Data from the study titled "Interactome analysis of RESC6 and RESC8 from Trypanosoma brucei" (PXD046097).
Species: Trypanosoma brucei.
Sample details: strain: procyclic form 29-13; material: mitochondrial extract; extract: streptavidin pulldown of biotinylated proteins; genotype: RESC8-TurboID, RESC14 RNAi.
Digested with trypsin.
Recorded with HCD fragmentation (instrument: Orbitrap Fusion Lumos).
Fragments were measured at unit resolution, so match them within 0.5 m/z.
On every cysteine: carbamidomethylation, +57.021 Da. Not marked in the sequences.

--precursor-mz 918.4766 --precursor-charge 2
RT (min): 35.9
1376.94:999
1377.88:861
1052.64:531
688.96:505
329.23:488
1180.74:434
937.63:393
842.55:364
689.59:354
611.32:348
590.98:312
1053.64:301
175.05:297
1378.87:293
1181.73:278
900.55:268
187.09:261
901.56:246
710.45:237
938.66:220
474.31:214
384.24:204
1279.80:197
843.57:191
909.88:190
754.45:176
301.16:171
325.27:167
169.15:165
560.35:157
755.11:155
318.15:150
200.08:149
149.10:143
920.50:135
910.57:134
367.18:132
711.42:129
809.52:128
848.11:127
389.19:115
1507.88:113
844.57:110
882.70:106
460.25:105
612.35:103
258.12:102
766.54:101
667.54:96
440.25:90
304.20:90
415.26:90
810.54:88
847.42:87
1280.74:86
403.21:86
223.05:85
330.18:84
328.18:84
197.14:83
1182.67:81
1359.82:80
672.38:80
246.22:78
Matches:
1) AAGEMPVKDQVVHAVER (confident, 99%)
Mods: none
Chemical formula: C78H130N24O25S
Theoretical neutral mass: 1834.9360 Da
Explained intensity: 63%
Bonds covered: 15 of 16
Ion assignments:
- 1376.94: y12
- 1377.88: y12 13C
- 1052.64: y9
- 688.96: y12^2
- 329.23: b4
- 1180.74: y10
- 937.63: y8
- 611.32: y5
- 590.98: y10^2
- 1053.64: y9 13C
- 175.05: y1
- 1181.73: y10 13C
- 710.45: y6
- 938.66: y8 13C
- 474.31: y4
- 1279.80: y11
- 909.88: prec-H2O^2
- 754.45: y13^2
- 301.16: a4
- 200.08: b3
- 711.42: y6 13C
- 809.52: y7
- 1507.88: y13
- 460.25: b5
- 612.35: y5 13C
- 766.54: b8-H2O
- 304.20: y2
- 847.42: y15^2
- 1280.74: y11 13C
- 403.21: y3
- 1359.82: y12-NH3